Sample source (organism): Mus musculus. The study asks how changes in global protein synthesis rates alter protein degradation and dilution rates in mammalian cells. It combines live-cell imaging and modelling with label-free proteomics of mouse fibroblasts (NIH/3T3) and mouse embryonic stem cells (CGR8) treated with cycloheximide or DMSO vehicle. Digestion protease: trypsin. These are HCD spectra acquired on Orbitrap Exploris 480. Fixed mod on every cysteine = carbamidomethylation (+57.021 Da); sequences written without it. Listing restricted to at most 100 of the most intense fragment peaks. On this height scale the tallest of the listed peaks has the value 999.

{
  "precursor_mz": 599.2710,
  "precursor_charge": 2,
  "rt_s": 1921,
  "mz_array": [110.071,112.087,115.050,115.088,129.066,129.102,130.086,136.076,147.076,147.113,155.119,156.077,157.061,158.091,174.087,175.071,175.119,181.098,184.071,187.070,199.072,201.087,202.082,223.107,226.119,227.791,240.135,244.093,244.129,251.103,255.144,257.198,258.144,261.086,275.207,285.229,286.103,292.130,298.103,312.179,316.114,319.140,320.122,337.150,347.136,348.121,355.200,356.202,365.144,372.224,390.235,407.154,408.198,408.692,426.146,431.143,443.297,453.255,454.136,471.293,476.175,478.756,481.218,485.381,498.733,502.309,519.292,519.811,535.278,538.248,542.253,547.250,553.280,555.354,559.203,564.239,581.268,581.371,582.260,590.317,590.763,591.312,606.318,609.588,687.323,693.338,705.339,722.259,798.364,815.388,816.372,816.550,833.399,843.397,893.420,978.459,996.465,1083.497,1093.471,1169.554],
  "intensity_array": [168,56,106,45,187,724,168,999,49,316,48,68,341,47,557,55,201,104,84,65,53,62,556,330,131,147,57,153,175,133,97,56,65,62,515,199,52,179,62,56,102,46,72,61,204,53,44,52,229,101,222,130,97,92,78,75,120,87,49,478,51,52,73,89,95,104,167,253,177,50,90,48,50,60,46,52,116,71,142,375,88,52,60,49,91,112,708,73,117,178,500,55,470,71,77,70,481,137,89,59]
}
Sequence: NSYQDAEDKK, probability 99%
Chemical formula: C49H76N14O21
Calculated monoisotopic mass: 1196.5309 Da
Mass error: -2.9 ppm
Share of listed intensity explained: 63%
Bonds covered: 8 of 9
From protein: Caldesmon 1 (Cald1, E9QA15)
Protein positions: 175-184
Species: Mus musculus
Precursor neutral mass: 1196.527 Da
Fragment matches: 129.102 (y1-H2O) | 130.086 (y1-NH3) | 136.076 (immonium Y) | 147.113 (y1) | 174.087 (a2) | 184.071 (b2-H2O) | 187.070 (internal DA) | 201.087 (internal AE) | 202.082 (b2) | 223.107 (internal SY-CO) | 244.093 (internal QD) | 244.129 (internal DK) | 251.103 (internal SY) | 257.198 (y2-H2O) | 275.207 (y2) | 292.130 (internal YQ) | 298.103 (internal DAE-H2O) | 316.114 (internal DAE) | 337.150 (a3) | 347.136 (b3-H2O) | 348.121 (b3-NH3) | 365.144 (b3) | 372.224 (y3-H2O) | 390.235 (y3) | 407.154 (internal YQD) | 408.198 (y7-H2O(2+)) | 408.692 (y7-NH3(2+)) | 431.143 (internal DAED) | 476.175 (b4-NH3) | 498.733 (y8(2+)) | 542.253 (y9(2+)) | 590.317 (y5) | 590.763 (precursor-NH3(2+)) | 687.323 (y6-H2O) | 705.339 (y6) | 815.388 (y7-H2O) | 816.372 (y7-NH3) | 833.399 (y7) | 978.459 (y8-H2O) | 996.465 (y8) | 1083.497 (y9)